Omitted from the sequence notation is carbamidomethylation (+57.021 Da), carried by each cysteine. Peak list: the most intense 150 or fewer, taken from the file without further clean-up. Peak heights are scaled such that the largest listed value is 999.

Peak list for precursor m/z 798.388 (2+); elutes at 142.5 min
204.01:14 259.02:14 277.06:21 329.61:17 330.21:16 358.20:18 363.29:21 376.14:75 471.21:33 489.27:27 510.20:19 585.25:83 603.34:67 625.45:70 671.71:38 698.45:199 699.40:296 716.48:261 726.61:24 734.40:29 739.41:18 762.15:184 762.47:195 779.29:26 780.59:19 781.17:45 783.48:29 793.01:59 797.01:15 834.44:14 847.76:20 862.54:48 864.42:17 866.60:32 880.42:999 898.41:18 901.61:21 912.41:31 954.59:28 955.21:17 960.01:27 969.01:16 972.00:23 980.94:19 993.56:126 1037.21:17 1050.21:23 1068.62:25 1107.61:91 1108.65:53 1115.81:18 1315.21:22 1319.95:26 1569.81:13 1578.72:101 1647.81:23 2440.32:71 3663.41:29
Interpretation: EFVINLPGTDFTDK
Conf.: firm
PTMs: none
Formula: C73H110N16O24
Share of listed intensity explained: 67%
Protein: FMN-binding protein (dnm_057680, A0A975GQ59)
Position in protein: 65-78
Organism: Desulfonema magnum
Order taken from the database: E1-F2, G8-T9, D10-F11, T12-K14
Fragment annotation: 277.06 b2 | 358.20 b3-18 | 363.29 y3 | 376.14 b3 | 471.21 b4-18 | 489.27 b4 | 585.25 b5-18 | 603.34 b5 | 625.45 y5 | 698.45 b6-18 | 699.40 b6-17 | 716.48 b6 | 783.48 y7 | 862.54 y8-18 | 880.42 y8 | 954.59 b9-17 | 993.56 y9 | 1068.62 b10-18 | 1107.61 y10 | 1108.65 y10+i | 1319.95 y12

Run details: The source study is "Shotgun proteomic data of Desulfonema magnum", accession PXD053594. Source species: Desulfonema magnum str. Montpellier. Sample details: material: cells; medium: propionate; extract: whole-cell lysate, in-solution tryptic digest (shotgun). Peptides were produced with trypsin as the protease. Spectrometer: Bruker Daltonics amaZon series. Fragment m/z values are accurate only to about 0.5.